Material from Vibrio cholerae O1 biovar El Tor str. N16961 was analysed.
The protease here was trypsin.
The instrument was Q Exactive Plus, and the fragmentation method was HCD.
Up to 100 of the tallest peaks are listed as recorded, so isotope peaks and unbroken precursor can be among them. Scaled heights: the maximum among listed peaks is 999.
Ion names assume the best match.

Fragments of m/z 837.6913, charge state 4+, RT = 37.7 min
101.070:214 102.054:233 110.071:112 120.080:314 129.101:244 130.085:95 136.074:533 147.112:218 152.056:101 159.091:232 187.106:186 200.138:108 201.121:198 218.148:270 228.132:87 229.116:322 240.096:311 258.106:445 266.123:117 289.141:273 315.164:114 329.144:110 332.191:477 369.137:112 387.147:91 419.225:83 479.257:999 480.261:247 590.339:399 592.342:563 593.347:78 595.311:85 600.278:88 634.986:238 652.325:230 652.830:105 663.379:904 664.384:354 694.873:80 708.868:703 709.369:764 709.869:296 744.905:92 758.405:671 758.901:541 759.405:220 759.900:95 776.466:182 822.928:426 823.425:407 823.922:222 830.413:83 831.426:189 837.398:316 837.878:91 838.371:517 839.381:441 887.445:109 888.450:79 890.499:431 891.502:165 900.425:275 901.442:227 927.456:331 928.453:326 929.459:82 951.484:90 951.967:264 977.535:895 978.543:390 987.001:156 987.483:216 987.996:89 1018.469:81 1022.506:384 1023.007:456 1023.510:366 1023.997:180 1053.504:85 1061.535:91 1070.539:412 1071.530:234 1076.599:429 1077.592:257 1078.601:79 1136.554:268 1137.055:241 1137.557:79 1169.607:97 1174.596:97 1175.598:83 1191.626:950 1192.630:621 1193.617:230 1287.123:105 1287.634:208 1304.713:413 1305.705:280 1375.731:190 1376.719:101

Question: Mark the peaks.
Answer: 147.112 = y_1, 218.148 = y_2, 332.191 = y_3, 479.257 = y_4, 592.342 = y_5, 663.379 = y_6, 776.466 = y_7, 890.499 = y_8, 977.535 = y_9, 1076.599 = y_10, 1191.626 = y_11, 1304.713 = y_12, 1375.731 = y_13, 1193.617 = y_23^2, 266.123 = b_2, 590.339 = b_5, 1061.535 = b_10, 595.311 = b_11^2, 652.325 = b_13^2, 708.868 = b_14^2, 758.405 = b_15^2, 822.928 = b_16^2, 951.484 = b_18^2, 987.001 = b_19^2, 1022.506 = b_20^2, 1136.554 = b_22^2, 129.101 = y_1-H2O, 130.085 = y_1-NH3, 200.138 = y_2-H2O, 201.121 = y_2-NH3, 315.164 = y_3-NH3, 1174.596 = y_11-NH3, 1287.123 = y_25-NH3^2, 887.445 = b_8-H2O, 1070.539 = b_21-NH3^2, 187.106 = VS internal, 228.132 = VQ internal, 229.116 = VE internal, 240.096 = EQ-H2O internal, 258.106 = EQ internal, 329.144 = QEA internal, 369.137 = EQE-H2O internal, 387.147 = EQE internal, 600.278 = PAM[Oxidation]GVQ internal, 101.070 = imm. Q, 102.054 = imm. E, 110.071 = imm. H, 120.080 = imm. F, 480.261 = y_4 13C, 593.347 = y_5 13C, 652.830 = b_13^2 13C, 664.384 = y_6 13C, 709.369 = b_14^2 13C, 709.869 = b_14^2 13C2, 758.901 = b_15^2 13C, 759.405 = b_15^2 13C2, 759.900 = b_15^2 13C3, 823.425 = b_16^2 13C, 823.922 = b_16^2 13C2, 888.450 = b_8-H2O 13C, 891.502 = y_8 13C, 978.543 = y_9 13C, 1023.007 = b_20^2 13C, 1023.510 = b_20^2 13C2, 1137.055 = b_22^2 13C, 1137.557 = b_22^2 13C2, 1175.598 = y_11-NH3 13C, 1192.630 = y_11 13C, 1287.634 = y_25-NH3^2 13C, 1305.705 = y_12 13C

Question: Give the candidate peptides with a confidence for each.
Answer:
1. HQKPVPAM[Oxidation]GVQGGIVEQEAAIDVSNIAIFNAK [0.99]

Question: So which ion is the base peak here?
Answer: Identity of m/z 479.257: y_4 - the last 4 residues (FNAK), charge 1+.

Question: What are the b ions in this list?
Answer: b2, b5, b10, b11, b13, b14, b15, b16, b18, b19, b20 and b22.

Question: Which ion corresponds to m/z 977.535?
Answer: You are looking at y_9 at m/z 977.535, which corresponds to the last 9 residues (SNIAIFNAK), charge 1+.

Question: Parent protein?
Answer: Large ribosomal subunit protein uL24 (rplX, Q9KNZ5), residues 45 to 76.